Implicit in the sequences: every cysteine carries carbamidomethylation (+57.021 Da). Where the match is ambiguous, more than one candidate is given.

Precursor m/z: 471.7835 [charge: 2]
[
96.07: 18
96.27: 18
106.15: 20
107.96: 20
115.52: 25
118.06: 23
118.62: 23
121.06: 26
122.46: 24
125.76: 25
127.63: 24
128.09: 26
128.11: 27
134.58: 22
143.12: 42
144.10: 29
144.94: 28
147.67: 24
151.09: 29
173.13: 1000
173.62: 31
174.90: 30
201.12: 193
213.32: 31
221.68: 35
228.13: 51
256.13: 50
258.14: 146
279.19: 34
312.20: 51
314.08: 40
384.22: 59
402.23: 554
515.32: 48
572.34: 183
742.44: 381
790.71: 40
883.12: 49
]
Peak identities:
| m/z | ion |
|---|---|
| 402.23 | y(4) |
| 515.32 | y(5) +L |
| 572.34 | y(6) +G |
| 742.44 | y(8) +GL |
| 201.12 | b(2) +SL |
| 258.14 | b(3) +G |
| 384.22 | y(4)-H2O |
| 173.13 | a(2) |
| 228.13 | int(GLG) |
| 256.13 | int(PGT) |
Proposed peptides:
* SLGLGLPGTK [0.99]
Elemental formula: C42H75N11O13 | Precursor mass error: -2.3 ppm | Matched intensity: 77% | From protein: Anti-sigma regulatory factor, serine/threonine protein kinase (Fjoh_3135, A5FF69) | Neutral mass: 941.552 Da | Residues whose order the peaks leave open: S1-L2, P7-K10

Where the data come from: The biological source of the sample is Flavobacterium johnsoniae UW101. Conditions of this sample: strain: UW101; extract: SDS-PAGE gel bands, trypsin digest. For digestion, trypsin was used. These spectra were measured on Orbitrap Fusion Lumos.